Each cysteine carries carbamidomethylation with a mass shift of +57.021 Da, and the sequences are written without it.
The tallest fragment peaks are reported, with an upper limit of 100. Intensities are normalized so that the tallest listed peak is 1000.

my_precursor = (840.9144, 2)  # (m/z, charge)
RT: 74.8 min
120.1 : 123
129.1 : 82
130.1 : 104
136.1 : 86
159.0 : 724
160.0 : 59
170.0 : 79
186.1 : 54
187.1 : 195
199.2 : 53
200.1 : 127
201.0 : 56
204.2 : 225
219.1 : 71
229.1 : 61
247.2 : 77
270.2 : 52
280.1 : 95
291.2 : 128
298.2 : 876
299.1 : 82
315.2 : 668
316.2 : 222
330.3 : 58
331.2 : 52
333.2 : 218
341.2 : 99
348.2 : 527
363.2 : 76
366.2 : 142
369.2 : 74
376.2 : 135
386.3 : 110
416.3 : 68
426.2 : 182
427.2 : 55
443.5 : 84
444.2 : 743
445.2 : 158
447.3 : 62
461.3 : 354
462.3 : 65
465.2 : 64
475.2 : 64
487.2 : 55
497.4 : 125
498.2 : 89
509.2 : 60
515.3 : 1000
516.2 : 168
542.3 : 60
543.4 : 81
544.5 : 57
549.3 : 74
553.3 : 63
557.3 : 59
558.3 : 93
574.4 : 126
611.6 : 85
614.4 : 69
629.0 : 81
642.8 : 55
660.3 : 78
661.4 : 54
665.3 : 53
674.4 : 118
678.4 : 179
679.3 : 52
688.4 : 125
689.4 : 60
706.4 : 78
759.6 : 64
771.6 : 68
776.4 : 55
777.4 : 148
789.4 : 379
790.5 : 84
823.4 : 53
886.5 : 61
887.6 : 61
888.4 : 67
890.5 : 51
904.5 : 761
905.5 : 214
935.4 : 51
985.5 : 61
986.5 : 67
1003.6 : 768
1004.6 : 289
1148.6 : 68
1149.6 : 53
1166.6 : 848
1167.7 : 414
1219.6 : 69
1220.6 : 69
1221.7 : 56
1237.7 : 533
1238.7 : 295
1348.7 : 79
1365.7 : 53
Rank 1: [Acetyl]-SWQAYVDTNLLGSGK, firm, 99%
Molecular formula: C75H113N19O25
Precursor mass error: -0.7 ppm
Explained intensity: 74%
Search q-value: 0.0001
Protein's organism: Exaiptasia diaphana
Neutral mass: 1679.814 Da
Order taken from the database: G14-K15
What each peak is: {"515.3": "b4", "298.2": "b2-18", "1166.6": "y11", "1003.6": "y10", "904.5": "y9", "444.2": "b3", "159.0": "W immonium", "1237.7": "y12", "348.2": "y4", "1167.7": "y11+i", "789.4": "y8", "461.3": "y5", "1238.7": "y12+i", "1004.6": "y10+i", "204.2": "y2", "316.2": "b2", "905.5": "y9+i", "187.1": "y2-17", "426.2": "b3-18", "678.4": "b5", "516.2": "b4+i", "445.2": "b3+i", "777.4": "b6", "291.2": "y3", "574.4": "y6", "688.4": "y7", "674.4": "y13-18^2", "386.3": "y8-18^2", "130.1": "b1", "136.1": "Y immonium", "790.5": "y8+i", "129.1": "y1-18", "1348.7": "y13-17", "660.3": "b5-18", "1220.6": "b10", "1219.6": "y12-18", "1148.6": "y11-18", "416.3": "a3", "986.5": "y10-17", "462.3": "y5+i", "985.5": "y10-18", "887.6": "y9-17", "886.5": "y9-18", "689.4": "y7+i", "557.3": "y6-17", "330.3": "y4-18", "1221.7": "b10+i", "487.2": "a4", "776.4": "y14^2", "186.1": "y2-18", "1365.7": "y13", "679.3": "b5+i"}

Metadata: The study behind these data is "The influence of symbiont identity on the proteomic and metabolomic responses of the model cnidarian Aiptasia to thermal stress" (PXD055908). Origin (species): Exaiptasia diaphana. Sample conditions: material: host tissue fraction (symbionts removed). Proteins were cut into peptides with trypsin. Instrument: Orbitrap Fusion Lumos (fragmentation by HCD). Fragment tolerance: 0.5 m/z.